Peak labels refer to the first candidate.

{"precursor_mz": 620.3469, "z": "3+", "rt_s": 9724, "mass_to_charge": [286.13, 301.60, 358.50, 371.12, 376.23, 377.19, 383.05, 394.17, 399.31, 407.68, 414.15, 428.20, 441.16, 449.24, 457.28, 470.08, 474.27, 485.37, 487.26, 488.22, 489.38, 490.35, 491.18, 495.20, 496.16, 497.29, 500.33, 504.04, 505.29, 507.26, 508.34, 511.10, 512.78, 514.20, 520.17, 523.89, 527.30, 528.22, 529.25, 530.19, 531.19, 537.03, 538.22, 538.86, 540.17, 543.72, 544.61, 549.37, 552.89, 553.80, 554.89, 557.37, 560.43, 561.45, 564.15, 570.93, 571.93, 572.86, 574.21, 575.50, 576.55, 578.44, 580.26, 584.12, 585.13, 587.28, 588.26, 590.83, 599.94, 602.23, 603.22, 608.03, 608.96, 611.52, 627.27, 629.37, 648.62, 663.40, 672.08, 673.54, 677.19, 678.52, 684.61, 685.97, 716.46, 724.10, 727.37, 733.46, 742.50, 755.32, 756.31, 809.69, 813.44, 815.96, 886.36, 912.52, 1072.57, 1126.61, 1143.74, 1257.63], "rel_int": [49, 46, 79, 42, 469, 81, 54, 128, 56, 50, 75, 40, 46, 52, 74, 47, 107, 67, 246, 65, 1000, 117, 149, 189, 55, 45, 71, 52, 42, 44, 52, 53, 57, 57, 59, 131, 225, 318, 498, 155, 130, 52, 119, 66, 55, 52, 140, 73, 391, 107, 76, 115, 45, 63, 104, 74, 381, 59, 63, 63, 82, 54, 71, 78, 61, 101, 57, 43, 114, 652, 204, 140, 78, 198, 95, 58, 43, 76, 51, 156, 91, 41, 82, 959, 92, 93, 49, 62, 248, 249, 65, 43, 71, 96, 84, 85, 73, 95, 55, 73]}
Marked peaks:
y1 376.23
y2 489.38
y3 602.23
y4 716.46
y5(2+) 394.17
y6(2+) 487.26
y7(2+) 552.89
y9(2+) 673.54
y10(2+) 724.10
y12(2+) 815.96
b5 514.20
b6 627.27
b7 755.32
b8 886.36
b9 1072.57
b10(2+) 571.93
b11 1257.63
b12(2+) 685.97
b13(2+) 742.50
y1+i 377.19
y2+i 490.35
y3+i 603.22
b7+i 756.31
Candidate sequences:
1. IDPSTLQMWANILK[TMT6plex], near certain
PTMs: a TMT 6/10/11-plex tag on K14 | Elemental formula: C82[13C]4H140N19[15N]O23S | Theoretical neutral mass: 1858.0225 Da | Backbone bonds with an ion: 11 of 13 | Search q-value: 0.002 | Organism: Homo sapiens | Measured neutral mass: 1858.019 Da

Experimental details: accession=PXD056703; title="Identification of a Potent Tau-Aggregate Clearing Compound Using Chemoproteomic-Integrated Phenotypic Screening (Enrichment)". Source species: Homo sapiens. Sample details: strain: SH-SY5Y; material: cell lysate; extract: streptavidin enrichment of probe-labelled proteins. Protein cleavage by trypsin. Precursors were fragmented using CID; instrument: Orbitrap Fusion Lumos. Expect fragment mass errors of up to 0.5 m/z.